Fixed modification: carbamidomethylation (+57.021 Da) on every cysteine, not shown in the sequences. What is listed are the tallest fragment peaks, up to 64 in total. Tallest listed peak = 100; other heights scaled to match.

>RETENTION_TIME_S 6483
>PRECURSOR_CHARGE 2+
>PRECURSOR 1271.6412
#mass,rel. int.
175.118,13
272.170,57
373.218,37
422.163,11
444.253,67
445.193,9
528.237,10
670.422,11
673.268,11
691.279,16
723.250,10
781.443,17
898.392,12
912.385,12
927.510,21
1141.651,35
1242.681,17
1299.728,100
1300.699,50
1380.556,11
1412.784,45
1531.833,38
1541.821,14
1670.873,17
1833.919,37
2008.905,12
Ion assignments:
175.118 → y1+
373.218 → y3+
444.253 → y4+
670.422 → y6+
927.510 → y9+
1141.651 → y11+
1242.681 → y12+
1299.728 → y13+
1412.784 → y14+
1541.821 → y15+
1670.873 → y16+
1833.919 → y17+
445.193 → b4+
528.237 → b5-H2O+
691.279 → b6-H2O+
Suggested sequence: ESLDTYYEELGTTLGEALLAPTR, fairly confident
Formula: C112H176N26O41
Precursor error: +7.6 ppm
Backbone bonds with an ion: 13 of 22
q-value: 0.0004

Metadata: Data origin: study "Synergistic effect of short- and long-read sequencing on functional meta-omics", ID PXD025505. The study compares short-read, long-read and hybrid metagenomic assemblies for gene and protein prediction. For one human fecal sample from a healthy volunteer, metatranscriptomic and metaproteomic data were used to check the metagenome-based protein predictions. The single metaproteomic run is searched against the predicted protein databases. The sample: organism: human gut metagenome; material: feces; clinical group: healthy; extract: protein fraction from sequential DNA/RNA/protein extraction, in-gel tryptic digest. Proteolysis was carried out with trypsin. Note that the instrument was Q Exactive HF.